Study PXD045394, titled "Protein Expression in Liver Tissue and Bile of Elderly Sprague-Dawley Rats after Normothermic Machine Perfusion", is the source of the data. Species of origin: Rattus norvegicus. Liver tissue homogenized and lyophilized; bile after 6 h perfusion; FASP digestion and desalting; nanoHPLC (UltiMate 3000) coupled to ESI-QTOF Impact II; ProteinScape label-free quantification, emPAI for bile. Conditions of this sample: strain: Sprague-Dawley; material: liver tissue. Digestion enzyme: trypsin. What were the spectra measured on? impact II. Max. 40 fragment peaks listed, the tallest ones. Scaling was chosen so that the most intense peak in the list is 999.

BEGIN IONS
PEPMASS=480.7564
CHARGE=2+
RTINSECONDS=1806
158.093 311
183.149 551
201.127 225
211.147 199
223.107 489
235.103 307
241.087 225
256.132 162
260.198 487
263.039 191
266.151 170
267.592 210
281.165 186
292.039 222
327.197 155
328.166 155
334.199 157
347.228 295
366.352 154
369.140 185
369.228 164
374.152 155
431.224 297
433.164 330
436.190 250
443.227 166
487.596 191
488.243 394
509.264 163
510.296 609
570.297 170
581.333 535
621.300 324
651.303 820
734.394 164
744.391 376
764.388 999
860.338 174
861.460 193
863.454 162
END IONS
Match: VPIYESPR [low, 50%] or VPLYESPR [low, 50%]
The sequence fits with Ile and with Leu.
Measured neutral mass: 959.498 Da
Matched peaks under the best match:
158.093	y(1)-NH3
431.224	y(7)++
488.243	y(4)
651.303	y(5)
764.388	y(6)